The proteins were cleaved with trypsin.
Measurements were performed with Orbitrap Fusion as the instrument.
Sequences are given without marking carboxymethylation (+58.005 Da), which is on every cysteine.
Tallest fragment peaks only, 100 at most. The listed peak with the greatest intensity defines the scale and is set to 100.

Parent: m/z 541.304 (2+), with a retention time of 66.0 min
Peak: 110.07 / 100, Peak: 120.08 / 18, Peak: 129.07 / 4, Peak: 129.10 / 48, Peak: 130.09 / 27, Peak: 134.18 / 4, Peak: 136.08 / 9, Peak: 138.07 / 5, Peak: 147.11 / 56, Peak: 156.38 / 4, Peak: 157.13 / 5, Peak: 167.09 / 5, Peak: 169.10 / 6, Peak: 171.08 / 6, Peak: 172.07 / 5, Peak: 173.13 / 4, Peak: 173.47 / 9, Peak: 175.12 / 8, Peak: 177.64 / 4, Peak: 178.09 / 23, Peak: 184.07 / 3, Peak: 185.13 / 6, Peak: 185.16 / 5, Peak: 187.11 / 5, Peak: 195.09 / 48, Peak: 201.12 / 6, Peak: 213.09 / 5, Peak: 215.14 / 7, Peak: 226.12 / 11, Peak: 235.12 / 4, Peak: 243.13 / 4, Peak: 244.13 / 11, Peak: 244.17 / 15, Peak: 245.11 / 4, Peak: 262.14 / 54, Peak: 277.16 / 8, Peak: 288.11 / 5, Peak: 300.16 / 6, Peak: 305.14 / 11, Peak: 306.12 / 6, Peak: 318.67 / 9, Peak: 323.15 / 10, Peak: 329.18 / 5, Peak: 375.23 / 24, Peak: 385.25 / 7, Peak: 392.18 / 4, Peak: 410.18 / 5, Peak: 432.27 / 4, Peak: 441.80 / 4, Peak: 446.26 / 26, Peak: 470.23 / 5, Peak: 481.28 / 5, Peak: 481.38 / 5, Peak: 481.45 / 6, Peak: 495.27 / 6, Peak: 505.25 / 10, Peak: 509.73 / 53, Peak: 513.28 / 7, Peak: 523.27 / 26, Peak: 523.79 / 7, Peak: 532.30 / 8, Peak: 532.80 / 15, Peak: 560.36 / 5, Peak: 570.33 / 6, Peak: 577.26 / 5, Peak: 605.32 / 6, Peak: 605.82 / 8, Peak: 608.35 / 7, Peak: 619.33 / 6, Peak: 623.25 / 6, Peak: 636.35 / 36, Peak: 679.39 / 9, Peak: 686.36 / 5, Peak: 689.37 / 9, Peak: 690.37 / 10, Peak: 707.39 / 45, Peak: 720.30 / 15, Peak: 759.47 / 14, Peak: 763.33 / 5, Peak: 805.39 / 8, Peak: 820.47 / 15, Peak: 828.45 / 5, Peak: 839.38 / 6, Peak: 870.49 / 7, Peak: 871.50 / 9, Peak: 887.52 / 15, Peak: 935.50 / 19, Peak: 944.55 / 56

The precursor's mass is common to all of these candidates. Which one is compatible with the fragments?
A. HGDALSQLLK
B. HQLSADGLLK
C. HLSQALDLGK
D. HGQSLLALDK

Chosen: D (HGQSLLALDK). A count of matched b and y ions gives 5 for A, 3 for B, 3 for C and 16 for D.

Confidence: high, 99%
Peak labels: 110.07 = imm(H) | 129.10 = y1-H2O | 130.09 = y1-NH3 | 147.11 = y1 | 157.13 = internal LA-CO | 167.09 = a2 | 173.13 = internal SL-CO | 185.13 = internal LA | 195.09 = b2 | 201.12 = internal SL | 244.13 = y2-H2O | 245.11 = y2-NH3 | 262.14 = y2 | 300.16 = internal ALD | 305.14 = b3-H2O | 306.12 = b3-NH3 | 318.67 = b6^2 | 323.15 = b3 | 329.18 = internal QSL | 375.23 = y3 | 385.25 = internal SLLA | 392.18 = b4-H2O | 410.18 = b4 | 446.26 = y4 | 495.27 = a5 | 505.25 = b5-H2O | 523.27 = b5 | 532.30 = parent-H2O^2 | 532.80 = parent-NH3^2 | 636.35 = b6 | 679.39 = a7 | 689.37 = b7-H2O | 707.39 = b7 | 759.47 = y7 | 820.47 = b8 | 870.49 = y8-NH3 | 887.52 = y8 | 935.50 = b9 | 944.55 = y9